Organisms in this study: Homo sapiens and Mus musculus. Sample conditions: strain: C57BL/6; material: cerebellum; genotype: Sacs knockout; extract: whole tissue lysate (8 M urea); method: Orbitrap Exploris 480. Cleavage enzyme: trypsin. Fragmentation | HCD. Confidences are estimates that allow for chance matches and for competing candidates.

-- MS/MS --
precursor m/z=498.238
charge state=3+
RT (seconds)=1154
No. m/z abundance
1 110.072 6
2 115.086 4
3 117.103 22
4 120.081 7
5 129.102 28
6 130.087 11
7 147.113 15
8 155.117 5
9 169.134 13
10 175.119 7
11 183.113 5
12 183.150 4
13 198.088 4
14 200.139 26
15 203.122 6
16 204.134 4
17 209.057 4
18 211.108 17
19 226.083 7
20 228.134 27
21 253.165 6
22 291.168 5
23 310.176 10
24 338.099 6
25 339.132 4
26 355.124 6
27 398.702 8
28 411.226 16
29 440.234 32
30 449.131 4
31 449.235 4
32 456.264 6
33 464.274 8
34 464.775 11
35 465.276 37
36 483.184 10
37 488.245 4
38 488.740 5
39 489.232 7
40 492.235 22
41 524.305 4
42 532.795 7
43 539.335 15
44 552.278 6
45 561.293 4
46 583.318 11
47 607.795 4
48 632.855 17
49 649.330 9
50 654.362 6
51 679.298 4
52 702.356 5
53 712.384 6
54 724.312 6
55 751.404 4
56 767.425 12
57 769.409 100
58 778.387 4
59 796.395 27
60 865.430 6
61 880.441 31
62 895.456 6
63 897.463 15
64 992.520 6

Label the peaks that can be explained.
y1 +K at 147.113; y3 +GS at 291.168; y6 +SRD at 649.330; y7 +F at 796.395; y7++ at 398.702; y8 +V at 895.456; y9 +P at 992.520; y10++ +E at 561.293; y1-H2O at 129.102; y1-NH3 at 130.087; y7-H2O at 778.387; y9-NH3++ at 488.245; y10-H2O++ at 552.278; b2-NH3 at 226.083; b3-NH3 at 355.124; b4-H2O at 483.184; b6-H2O at 679.298; precursor-H2O+++ at 492.235; PVFSRD internal at 702.356; imm. F at 120.081

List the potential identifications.
QNEEPVFSRDGSK
Est. probability: 99%
Alternatives: none found

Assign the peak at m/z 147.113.
m/z 147.113 is labelled y1, which refers to the last residue (K), charge 1+.